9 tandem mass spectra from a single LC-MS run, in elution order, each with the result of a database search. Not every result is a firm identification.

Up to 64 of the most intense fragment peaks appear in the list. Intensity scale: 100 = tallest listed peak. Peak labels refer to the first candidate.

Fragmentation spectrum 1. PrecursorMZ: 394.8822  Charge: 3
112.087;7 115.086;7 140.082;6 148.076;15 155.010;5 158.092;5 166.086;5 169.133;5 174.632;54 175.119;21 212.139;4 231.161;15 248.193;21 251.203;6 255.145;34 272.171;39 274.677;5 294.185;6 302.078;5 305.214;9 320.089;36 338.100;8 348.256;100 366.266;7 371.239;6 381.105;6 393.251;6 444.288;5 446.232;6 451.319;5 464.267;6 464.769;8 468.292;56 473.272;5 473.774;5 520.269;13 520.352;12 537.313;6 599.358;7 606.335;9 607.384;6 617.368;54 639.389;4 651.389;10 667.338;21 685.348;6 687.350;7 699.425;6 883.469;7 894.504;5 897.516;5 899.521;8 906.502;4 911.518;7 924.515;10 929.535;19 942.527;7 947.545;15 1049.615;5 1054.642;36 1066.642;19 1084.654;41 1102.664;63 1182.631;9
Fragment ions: {"468.292": "y4", "617.368": "b3-H3PO4", "272.171": "y2", "255.145": "y2-NH3", "175.119": "y1", "231.161": "b1(2+)", "520.352": "a2", "305.214": "tag ion", "1182.631": "precursor", "112.087": "immonium R-NH3", "687.350": "a3", "537.313": "y5-H3PO4", "371.239": "y3", "274.677": "b2(2+)", "158.092": "y1-NH3"}
Call: (tmtpro)-RSS(ph)PVPR
Estimated confidence: 95%
Competing matches: nothing close

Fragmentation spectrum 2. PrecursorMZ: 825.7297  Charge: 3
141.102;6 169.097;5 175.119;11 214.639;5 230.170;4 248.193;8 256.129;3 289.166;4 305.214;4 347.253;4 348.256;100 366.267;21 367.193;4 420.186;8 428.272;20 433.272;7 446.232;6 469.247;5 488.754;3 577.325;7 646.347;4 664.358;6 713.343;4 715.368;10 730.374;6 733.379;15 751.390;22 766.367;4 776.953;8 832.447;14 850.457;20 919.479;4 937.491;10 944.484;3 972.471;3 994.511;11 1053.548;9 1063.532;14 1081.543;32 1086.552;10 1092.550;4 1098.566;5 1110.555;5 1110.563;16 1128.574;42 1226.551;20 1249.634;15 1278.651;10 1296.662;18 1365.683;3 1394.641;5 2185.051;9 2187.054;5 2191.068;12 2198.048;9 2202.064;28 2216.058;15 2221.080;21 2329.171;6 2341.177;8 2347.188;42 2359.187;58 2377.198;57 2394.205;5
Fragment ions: {"1128.574": "y11-H3PO4", "1081.543": "b9", "751.390": "b5", "1226.551": "y11", "850.457": "b6", "428.272": "y3", "1296.662": "y13-H3PO4", "733.379": "b5-H2O", "1249.634": "b11", "832.447": "b6-H2O", "1063.532": "b9-H2O", "175.119": "y1", "994.511": "b8", "937.491": "b7", "1053.548": "a9", "577.325": "b3", "433.272": "b1", "664.358": "b4", "214.639": "y3(2+)", "1394.641": "y13", "919.479": "b7-H2O", "305.214": "tag ion", "646.347": "b4-H2O", "944.484": "y9-H3PO4", "256.129": "int(SPA)"}
Call: (tmtpro)-QGSSSVSGSPAPSTSGTST(ph)PRR
Estimated confidence: 60%
Competing matches: (tmtpro)-QGSSSVSGSPAPSTSGTS(ph)TPRR [15%]; (tmtpro)-QGSSSVSGSPAPSTS(ph)GTSTPRR [10%]; (tmtpro)-QGSSSVSGSPAPSTSGT(ph)STPRR [10%]

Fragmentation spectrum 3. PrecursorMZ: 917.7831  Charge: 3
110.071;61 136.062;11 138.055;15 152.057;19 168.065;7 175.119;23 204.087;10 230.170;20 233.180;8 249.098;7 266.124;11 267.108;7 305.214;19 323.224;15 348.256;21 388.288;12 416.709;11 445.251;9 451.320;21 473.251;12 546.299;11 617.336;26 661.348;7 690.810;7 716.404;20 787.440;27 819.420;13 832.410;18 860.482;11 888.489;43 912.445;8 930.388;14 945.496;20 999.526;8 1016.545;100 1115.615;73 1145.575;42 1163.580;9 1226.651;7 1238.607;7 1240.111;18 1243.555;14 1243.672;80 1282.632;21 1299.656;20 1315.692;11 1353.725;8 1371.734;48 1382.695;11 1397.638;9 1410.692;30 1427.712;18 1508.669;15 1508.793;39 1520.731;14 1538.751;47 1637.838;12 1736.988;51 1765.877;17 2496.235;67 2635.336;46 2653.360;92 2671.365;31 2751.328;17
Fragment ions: {"1016.545": "y10", "1243.672": "y12", "1115.615": "y11", "110.071": "immonium H", "1371.734": "y13", "1538.751": "b12-H3PO4", "888.489": "y9", "1145.575": "b9-H3PO4", "1508.793": "y14", "1410.692": "b11-H3PO4", "787.440": "y8", "617.336": "y6", "175.119": "y1", "1282.632": "b10-H3PO4", "945.496": "b7-H3PO4", "716.404": "y7", "305.214": "tag ion", "832.410": "b6-H3PO4", "1765.877": "b14-H3PO4", "2751.328": "precursor", "1508.669": "b11", "930.388": "b6", "1243.555": "b9", "819.420": "y15(2+)", "1637.838": "y15", "546.299": "y5", "266.124": "int(HQ)", "445.251": "y4", "1353.725": "y13-H2O", "999.526": "y10-NH3", "249.098": "int(EH-H2O)", "661.348": "b4-H3PO4", "690.810": "b10(2+)", "267.108": "int(EH)", "1226.651": "y12-NH3"}
Call: (tmtpro)-T(ph)GSEGNLAEHQQVQTAVATAAQR
Estimated confidence: 75%
Competing matches: (tmtpro)-TGS(ph)EGNLAEHQQVQTAVATAAQR [25%]

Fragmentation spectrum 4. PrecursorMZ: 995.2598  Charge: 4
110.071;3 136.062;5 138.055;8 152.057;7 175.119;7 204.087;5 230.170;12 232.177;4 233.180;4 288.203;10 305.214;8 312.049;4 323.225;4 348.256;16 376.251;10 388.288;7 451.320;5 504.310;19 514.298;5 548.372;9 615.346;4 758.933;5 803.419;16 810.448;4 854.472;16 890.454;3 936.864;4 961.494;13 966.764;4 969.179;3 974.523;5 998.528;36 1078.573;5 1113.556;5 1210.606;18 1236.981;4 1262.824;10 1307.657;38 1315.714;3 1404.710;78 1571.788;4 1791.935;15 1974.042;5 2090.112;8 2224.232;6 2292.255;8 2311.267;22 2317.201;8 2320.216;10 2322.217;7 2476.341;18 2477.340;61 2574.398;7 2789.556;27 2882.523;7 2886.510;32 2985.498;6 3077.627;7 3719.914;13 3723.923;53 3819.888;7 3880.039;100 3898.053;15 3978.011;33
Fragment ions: {"1404.710": "y14", "1307.657": "y13", "998.528": "y10", "504.310": "b2", "1210.606": "y12", "2476.341": "b16-H3PO4", "803.419": "b5", "348.256": "a1", "854.472": "y8", "961.494": "b7", "376.251": "b1", "288.203": "y2", "2090.112": "y18-H3PO4", "305.214": "tag ion", "2882.523": "b20-H3PO4", "175.119": "y1", "3077.627": "y25-H3PO4", "1113.556": "y11", "514.298": "y4", "810.448": "b10(2+)", "615.346": "y5", "890.454": "b6"}
Call: (tmtpro)-AQPSDSAPEK(tmtpro)GNK(tmtpro)S(ph)PSPPPDGSPAATPEIR
Estimated confidence: 55%
Competing matches: (tmtpro)-AQPSDSAPEK(tmtpro)GNK(tmtpro)SPS(ph)PPPDGSPAATPEIR [35%]

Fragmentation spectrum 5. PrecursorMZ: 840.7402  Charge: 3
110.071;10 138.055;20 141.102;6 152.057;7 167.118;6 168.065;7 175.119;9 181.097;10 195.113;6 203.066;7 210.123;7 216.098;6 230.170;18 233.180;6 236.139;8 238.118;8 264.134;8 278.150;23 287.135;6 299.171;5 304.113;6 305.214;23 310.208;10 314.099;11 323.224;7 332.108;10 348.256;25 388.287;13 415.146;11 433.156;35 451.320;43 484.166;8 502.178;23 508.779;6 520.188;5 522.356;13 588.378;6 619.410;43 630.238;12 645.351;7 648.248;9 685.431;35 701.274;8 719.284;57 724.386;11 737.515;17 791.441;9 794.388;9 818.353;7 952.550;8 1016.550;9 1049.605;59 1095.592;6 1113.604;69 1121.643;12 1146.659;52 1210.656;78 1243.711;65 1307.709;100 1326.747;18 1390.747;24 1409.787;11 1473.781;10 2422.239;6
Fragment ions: {"1307.709": "y9", "1210.656": "y8", "1113.604": "y7", "1243.711": "y9-CH4SO", "1049.605": "y7-CH4SO", "719.284": "b7", "1146.659": "y8-CH4SO", "451.320": "y1", "685.431": "y3", "433.156": "b4", "1390.747": "y10-H3PO4", "305.214": "tag ion", "502.178": "b5-H2O", "630.238": "b6-H2O", "415.146": "b4-H2O", "314.099": "b3-H2O", "332.108": "b3", "110.071": "immonium H", "1016.550": "y6", "648.248": "b6", "701.274": "b7-H2O", "952.550": "y6-CH4SO", "645.351": "y9-H2O(2+)", "203.066": "int(SD)", "818.353": "b8", "195.113": "int(PP)", "304.113": "a3", "1095.592": "y7-H2O", "287.135": "int(SQA)", "216.098": "int(SQ)", "508.779": "y6(2+)", "588.378": "y2", "167.118": "int(PP-CO)", "520.188": "b5", "299.171": "int(QAV)"}
Call: (ac)-SSDTSQAVITT(ph)PPPPSM(ox)PHK(tmtpro)
Estimated confidence: 90%
Competing matches: (ac)-SSDTSQAVIT(ph)TPPPPSM(ox)PHK(tmtpro) [5%]

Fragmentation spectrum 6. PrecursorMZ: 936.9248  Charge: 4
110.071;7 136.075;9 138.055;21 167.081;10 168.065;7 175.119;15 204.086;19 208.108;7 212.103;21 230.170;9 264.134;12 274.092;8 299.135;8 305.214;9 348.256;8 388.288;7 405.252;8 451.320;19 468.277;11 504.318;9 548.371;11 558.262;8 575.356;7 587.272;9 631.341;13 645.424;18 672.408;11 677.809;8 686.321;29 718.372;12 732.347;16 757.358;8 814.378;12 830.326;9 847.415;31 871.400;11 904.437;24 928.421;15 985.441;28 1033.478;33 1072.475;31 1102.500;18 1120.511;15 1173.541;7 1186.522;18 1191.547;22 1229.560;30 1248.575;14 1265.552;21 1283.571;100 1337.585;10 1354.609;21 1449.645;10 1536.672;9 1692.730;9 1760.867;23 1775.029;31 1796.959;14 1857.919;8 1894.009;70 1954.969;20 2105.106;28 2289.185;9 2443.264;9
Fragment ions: {"1283.571": "y16", "1033.478": "b6", "847.415": "b4", "1072.475": "y14", "686.321": "y8", "985.441": "y13", "904.437": "b5", "1760.867": "y21", "1191.547": "b8", "1265.552": "y16-H2O", "1354.609": "y17", "212.103": "int(PN)", "1954.969": "y23", "1186.522": "y15", "1102.500": "b7-H2O", "1120.511": "b7", "928.421": "y12", "175.119": "y1", "1248.575": "b9", "631.341": "b2", "814.378": "y10", "718.372": "b3", "871.400": "y11", "468.277": "b1", "1449.645": "b12", "1337.585": "y17-NH3", "504.318": "int(PPPLV)", "1692.730": "b15-H3PO4", "136.075": "immonium Y", "1536.672": "b13", "305.214": "tag ion", "1857.919": "y22", "757.358": "y9", "405.252": "int(PPPL)", "299.135": "int(PNS)", "558.262": "y6", "677.809": "y17(2+)", "575.356": "int(PPPLVA)", "1173.541": "b8-H2O"}
Call: (tmtpro)-YYSEGESAGGGSSSS(ph)PPPPLVAPNSGGGGAAGGGPGDR
Estimated confidence: 70%
Competing matches: (tmtpro)-YYSEGESAGGGSSS(ph)SPPPPLVAPNSGGGGAAGGGPGDR [20%]

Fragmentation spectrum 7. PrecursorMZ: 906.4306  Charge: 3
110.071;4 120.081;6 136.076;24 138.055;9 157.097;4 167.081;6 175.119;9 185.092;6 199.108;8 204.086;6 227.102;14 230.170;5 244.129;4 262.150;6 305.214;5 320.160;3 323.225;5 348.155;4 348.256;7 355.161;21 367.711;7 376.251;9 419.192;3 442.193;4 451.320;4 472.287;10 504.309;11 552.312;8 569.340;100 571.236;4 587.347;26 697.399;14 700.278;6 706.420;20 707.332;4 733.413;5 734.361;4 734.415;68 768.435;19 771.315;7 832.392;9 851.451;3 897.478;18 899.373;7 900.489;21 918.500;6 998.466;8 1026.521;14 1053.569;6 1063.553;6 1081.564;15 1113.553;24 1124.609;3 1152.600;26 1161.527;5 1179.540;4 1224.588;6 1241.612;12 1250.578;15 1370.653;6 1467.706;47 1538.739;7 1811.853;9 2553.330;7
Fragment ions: {"569.340": "y5", "734.415": "b4-H3PO4", "1467.706": "y13", "587.347": "b3-H3PO4", "1152.600": "b8-H3PO4", "1113.553": "y10", "136.076": "immonium Y", "355.161": "int(PEQ)", "768.435": "y7", "897.478": "y8", "1081.564": "b7-H3PO4", "1250.578": "b8", "227.102": "int(PE)", "1026.521": "y9", "697.399": "y6", "1241.612": "y11", "504.309": "b2", "472.287": "y4", "832.392": "b4", "376.251": "b1", "175.119": "y1", "552.312": "y5-NH3", "998.466": "b6-H2O", "199.108": "int(PE-CO)", "348.256": "a1", "1538.739": "y14", "120.081": "immonium F", "918.500": "b6-H3PO4", "262.150": "y2", "700.278": "int(PEQSEE)", "167.081": "int(PS-H2O)", "1224.588": "y11-NH3", "1370.653": "y12", "185.092": "int(PS)", "305.214": "tag ion", "1161.527": "b7-H2O", "442.193": "int(PEQS)", "571.236": "int(PEQSE)", "734.361": "y13(2+)", "157.097": "int(PS-CO)", "348.155": "int(PSY)", "1179.540": "b7", "419.192": "int(PSYA)"}
Call: (tmtpro)-AQT(ph)FPSYAPEQSEEAQPPLSR
Estimated confidence: 99%
Competing matches: nothing close

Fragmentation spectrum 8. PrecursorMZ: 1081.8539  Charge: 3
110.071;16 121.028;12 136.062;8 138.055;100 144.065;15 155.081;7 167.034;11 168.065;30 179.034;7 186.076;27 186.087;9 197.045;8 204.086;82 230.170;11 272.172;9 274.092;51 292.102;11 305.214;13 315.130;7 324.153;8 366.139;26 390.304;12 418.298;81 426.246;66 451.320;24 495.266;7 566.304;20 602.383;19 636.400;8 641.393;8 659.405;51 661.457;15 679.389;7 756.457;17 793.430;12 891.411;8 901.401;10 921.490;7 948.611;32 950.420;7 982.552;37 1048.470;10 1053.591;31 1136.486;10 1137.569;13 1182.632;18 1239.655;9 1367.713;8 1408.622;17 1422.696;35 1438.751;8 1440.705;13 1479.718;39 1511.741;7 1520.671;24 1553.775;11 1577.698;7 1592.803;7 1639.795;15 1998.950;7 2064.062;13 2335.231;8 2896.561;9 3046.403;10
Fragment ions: {"418.298": "b1", "426.246": "y4", "659.405": "b4", "1479.718": "y15-H3PO4", "982.552": "b7", "1422.696": "y14-H3PO4", "1053.591": "b8", "1520.671": "y14", "566.304": "y6-H3PO4", "602.383": "b3", "1182.632": "b9", "756.457": "b5", "305.214": "tag ion", "1137.569": "y11-H3PO4", "793.430": "y8-H3PO4", "390.304": "a1", "1553.775": "b13", "1239.655": "b10", "186.087": "int(GQ)", "272.172": "y2", "1438.751": "b12", "641.393": "b4-H2O", "1367.713": "b11", "891.411": "y8", "324.153": "int(PPE)", "495.266": "y5-H3PO4", "315.130": "int(EGQ)", "1577.698": "y15", "1592.803": "y16-H3PO4", "921.490": "y9-H3PO4", "679.389": "y7-H3PO4", "155.081": "int(GP)"}
Call: (tmtpro)-LPSGPPEAEGQADLGPSTSEQNLAS(ph)PGPR
Estimated confidence: 99%
Competing matches: nothing close

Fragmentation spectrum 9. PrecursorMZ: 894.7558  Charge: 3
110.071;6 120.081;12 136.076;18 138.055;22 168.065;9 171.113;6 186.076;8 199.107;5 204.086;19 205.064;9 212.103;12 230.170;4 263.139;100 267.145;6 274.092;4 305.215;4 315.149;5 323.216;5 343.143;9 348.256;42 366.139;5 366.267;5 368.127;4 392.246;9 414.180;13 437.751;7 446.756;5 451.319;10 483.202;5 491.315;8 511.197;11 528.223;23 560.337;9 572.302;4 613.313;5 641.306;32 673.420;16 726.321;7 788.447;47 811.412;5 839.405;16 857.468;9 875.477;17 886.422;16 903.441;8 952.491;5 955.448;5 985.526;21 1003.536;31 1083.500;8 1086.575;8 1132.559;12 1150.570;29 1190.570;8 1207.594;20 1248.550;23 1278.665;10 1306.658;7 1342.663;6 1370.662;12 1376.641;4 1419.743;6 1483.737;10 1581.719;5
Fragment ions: {"263.139": "y2", "788.447": "b5-H3PO4", "1003.536": "b7-H3PO4", "1150.570": "b8-H3PO4", "1248.550": "b8", "528.223": "int(PGGMAN)", "1207.594": "b9-H3PO4", "136.076": "immonium Y", "875.477": "b6-H3PO4", "673.420": "b4-H3PO4", "886.422": "b5", "414.180": "int(PGGMA)", "1370.662": "b10-H3PO4", "212.103": "int(PGG)", "120.081": "immonium F", "1483.737": "b11-H3PO4", "205.064": "int(M(ox)G)", "343.143": "int(PGGM)", "392.246": "b1", "560.337": "b3-H3PO4", "903.441": "y9", "1083.500": "b7-H2O", "491.315": "b2", "171.113": "int(PT-CO)", "199.107": "int(PT)", "1581.719": "b11", "955.448": "b6-H2O", "368.127": "int(M(ox)GY)", "305.215": "tag ion"}
Call: (tmtpro)-SVS(ph)LDSQM(ox)GYLPTPGGMANLPF
Estimated confidence: 99%
Competing matches: nothing close

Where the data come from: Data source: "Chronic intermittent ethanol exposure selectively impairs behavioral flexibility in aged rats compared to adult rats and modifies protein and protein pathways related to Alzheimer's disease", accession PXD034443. Sample organism: Rattus norvegicus. Conditions of this sample: material: hippocampus; time: aged (70 weeks old at start); extract: phosphopeptide enrichment; tmt mix: ethanol gavage and water gavage rats; fraction: 5. Protease for the digest: trypsin. The instrument was Q Exactive HF.